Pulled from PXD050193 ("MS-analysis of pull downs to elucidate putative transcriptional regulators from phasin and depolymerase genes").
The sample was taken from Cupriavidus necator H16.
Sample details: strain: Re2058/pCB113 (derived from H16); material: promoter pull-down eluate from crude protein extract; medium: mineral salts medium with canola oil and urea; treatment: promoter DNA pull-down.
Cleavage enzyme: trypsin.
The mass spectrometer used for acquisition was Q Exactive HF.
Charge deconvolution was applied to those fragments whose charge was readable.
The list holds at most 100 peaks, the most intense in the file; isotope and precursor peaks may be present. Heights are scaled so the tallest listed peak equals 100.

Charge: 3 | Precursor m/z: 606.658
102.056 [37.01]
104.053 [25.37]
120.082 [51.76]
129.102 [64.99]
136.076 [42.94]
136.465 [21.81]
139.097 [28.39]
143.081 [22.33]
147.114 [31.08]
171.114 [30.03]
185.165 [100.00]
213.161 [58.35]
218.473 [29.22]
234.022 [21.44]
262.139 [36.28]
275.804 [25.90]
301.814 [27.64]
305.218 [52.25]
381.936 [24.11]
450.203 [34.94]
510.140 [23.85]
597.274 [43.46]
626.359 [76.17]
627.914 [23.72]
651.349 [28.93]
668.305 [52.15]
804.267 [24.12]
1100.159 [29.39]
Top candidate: RIINEPTAAALAFGMDK
P(correct): 0.90
Alternative assignments: none
Modifications: none; Chemical formula: C80H132N22O24S; Intensity explained: 42%; Cleavages seen: 6 of 16; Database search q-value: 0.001; Protein's organism: Cupriavidus necator; Observed mass: 1816.952 Da; Order not fixed by the main ion series: R1-E5, P6-L11, G14-M15
Identified fragments: 147.114 is y1, 262.139 is y2, 450.203 is y4, 597.274 is y5, 668.305 is y6, 626.359 is b5, 129.102 is y1-H2O, 102.056 is imm(E), 104.053 is imm(M), 120.082 is imm(F)